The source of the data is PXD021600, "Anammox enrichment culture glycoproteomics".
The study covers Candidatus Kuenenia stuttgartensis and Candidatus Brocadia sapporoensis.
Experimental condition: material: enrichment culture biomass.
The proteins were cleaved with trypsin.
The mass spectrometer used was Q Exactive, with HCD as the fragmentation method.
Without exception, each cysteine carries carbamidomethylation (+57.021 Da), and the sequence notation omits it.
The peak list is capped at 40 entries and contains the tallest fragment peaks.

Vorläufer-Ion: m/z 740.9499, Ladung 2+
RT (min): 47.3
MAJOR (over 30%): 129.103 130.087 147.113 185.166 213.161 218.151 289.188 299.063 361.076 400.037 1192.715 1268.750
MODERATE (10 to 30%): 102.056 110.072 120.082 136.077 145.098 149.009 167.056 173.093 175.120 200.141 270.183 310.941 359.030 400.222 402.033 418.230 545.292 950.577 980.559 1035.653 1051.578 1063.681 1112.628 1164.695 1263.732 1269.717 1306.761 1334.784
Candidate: IVGVGSRPALIEAAK
Match confidence: firm
Next best: none
Molecular formula: C66H117N19O19
Calculated monoisotopic mass: 1479.8773 Da
Mass error: +5.4 ppm
Explained intensity: 62%
Bond coverage: 8 of 14
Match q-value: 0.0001
Organism: Kuenenia stuttgartiensis
Precursor neutral mass: 1479.885 Da
Explained peaks: 147.113 y1 +K, 218.151 y2 +A, 289.188 y3 +A, 418.230 y4 +E, 1112.628 y11, 1268.750 y13 +GV, 213.161 b2 +IV, 270.183 b3 +G, 950.577 b10, 1063.681 b11 +I, 1192.715 b12 +E, 1263.732 b13 +A, 1334.784 b14 +A, 129.103 y1-H2O, 130.087 y1-NH3, 200.141 y2-H2O, 400.222 y4-H2O, 185.166 a2, 102.056 imm E